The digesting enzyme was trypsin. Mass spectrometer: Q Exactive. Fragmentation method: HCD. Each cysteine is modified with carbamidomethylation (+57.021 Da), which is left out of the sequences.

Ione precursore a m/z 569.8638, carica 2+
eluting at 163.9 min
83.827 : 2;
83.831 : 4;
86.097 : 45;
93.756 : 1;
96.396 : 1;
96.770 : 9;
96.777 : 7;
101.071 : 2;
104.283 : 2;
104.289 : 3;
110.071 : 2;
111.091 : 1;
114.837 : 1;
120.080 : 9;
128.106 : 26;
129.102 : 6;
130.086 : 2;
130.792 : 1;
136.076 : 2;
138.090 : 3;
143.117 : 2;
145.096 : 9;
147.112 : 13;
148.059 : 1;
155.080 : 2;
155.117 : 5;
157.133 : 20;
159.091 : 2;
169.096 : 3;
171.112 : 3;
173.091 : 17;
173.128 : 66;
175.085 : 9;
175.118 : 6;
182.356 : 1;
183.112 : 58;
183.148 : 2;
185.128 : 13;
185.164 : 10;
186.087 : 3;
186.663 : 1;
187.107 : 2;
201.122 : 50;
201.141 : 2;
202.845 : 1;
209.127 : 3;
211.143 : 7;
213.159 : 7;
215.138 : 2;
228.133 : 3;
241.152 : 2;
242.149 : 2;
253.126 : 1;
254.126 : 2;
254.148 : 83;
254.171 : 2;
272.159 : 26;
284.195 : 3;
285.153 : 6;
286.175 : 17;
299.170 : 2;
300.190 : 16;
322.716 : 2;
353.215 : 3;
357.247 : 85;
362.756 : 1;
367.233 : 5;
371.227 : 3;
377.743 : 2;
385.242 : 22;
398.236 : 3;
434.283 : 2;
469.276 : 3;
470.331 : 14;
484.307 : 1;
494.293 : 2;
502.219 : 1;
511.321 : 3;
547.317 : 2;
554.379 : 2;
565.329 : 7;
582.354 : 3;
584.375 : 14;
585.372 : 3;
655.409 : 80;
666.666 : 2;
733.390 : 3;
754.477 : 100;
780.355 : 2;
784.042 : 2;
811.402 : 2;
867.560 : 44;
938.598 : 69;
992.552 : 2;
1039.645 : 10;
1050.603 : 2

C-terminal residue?
Lysine, written K.

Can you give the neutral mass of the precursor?
1137.713 Da = 2 × (m/z − 1.00728).

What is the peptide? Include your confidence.
VTALVANLPIK - near certain, 99%

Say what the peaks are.
m/z 86.097: L/I immonium
m/z 129.102: y1-H2O
m/z 130.086: y1-NH3
m/z 143.117: int VA-CO
m/z 145.096: int TA-CO
m/z 147.112: y1
m/z 155.080: int TA-H2O
m/z 157.133: int AL-CO
m/z 171.112: int VA
m/z 173.091: int TA
m/z 173.128: a2
m/z 183.112: b2-H2O
m/z 183.148: int LP-CO
m/z 185.128: int AL
m/z 185.164: int LV-CO
m/z 186.087: int AN
m/z 201.122: b2
m/z 211.143: int LP
m/z 213.159: int LV
m/z 228.133: int NL
m/z 254.148: b3-H2O
m/z 272.159: b3
m/z 284.195: int ALV
m/z 285.153: int VAN
m/z 286.175: int TAL
m/z 299.170: int ANL
m/z 357.247: y3
m/z 367.233: b4-H2O
m/z 377.743: y7(2+)
m/z 385.242: b4
m/z 398.236: int LVAN
m/z 434.283: y8(2+)
m/z 470.331: y4
m/z 484.307: b5
m/z 511.321: y10-H2O(2+)
m/z 584.375: y5
m/z 655.409: y6
m/z 754.477: y7
m/z 867.560: y8
m/z 938.598: y9
m/z 1039.645: y10

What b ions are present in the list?
b2, b3, b4 and b5.

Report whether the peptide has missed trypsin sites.
No site was missed.